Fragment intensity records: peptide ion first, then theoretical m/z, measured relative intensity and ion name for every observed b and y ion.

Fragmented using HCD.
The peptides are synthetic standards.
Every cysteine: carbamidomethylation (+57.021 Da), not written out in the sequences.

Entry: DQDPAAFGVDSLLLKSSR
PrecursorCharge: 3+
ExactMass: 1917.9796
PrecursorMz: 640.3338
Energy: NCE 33
175.119 : 15 y1,
244.093 : 100 b2,
262.151 : 9 y2,
295.685 : 4 y5 2+,
349.183 : 44 y3,
352.227 : 5 y6 2+,
359.120 : 58 b3,
408.769 : 2 y7 2+,
452.285 : 7 y8 2+,
456.173 : 3 b4,
477.278 : 51 y4,
509.798 : 15 y9 2+,
527.210 : 3 b5,
559.332 : 8 y10 2+,
587.843 : 49 y11 2+,
590.362 : 52 y5,
598.247 : 7 b6,
661.377 : 65 y12 2+,
696.896 : 56 y13 2+,
703.446 : 45 y6,
732.414 : 30 y14 2+,
745.315 : 4 b7,
780.941 : 84 y15 2+,
816.530 : 18 y7,
838.454 : 14 y16 2+,
903.562 : 39 y8,
1018.589 : 73 y9,
1117.658 : 19 y10,
1174.679 : 78 y11,
1321.747 : 44 y12,
1392.785 : 22 y13,
1463.822 : 5 y14

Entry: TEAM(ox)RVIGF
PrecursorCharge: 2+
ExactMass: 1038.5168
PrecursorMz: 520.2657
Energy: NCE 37
166.086 : 100 y1,
223.108 : 73 y2,
231.098 : 62 b2,
302.135 : 8 b3,
303.139 : 12 b5 2+,
336.192 : 3 y3,
352.673 : 5 b6 2+,
435.260 : 1 y4,
449.170 : 1 b4,
591.361 : 15 y5,
605.271 : 26 b5,
704.340 : 23 b6,
738.397 : 14 y6,
809.434 : 49 y7,
817.424 : 19 b7,
938.476 : 6 y8

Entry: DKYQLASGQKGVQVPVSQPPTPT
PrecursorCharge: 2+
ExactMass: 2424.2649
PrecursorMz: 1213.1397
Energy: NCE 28
217.118 : 5 y2,
244.129 : 1 b2,
318.166 : 1 y3,
407.193 : 1 b3,
415.219 : 2 y4,
512.271 : 100 y5,
535.251 : 1 b4,
640.330 : 2 y6,
648.335 : 1 b5,
719.372 : 2 b6,
727.362 : 2 y7,
751.902 : 1 b14 2+,
800.428 : 1 b15 2+,
806.404 : 2 b7,
849.962 : 1 b16 2+,
893.478 : 1 b17 2+,
923.483 : 15 y9,
957.508 : 6 b18 2+,
991.484 : 2 b9,
1006.034 : 3 b19 2+,
1022.552 : 2 y10,
1054.560 : 1 b20 2+,
1091.579 : 1 y21 2+,
1105.084 : 9 b21 2+,
1119.579 : 2 b10,
1150.610 : 1 y11,
1155.626 : 1 y22 2+,
1176.601 : 1 b11,
1275.669 : 2 b12,
1403.728 : 2 b13,
1502.796 : 6 b14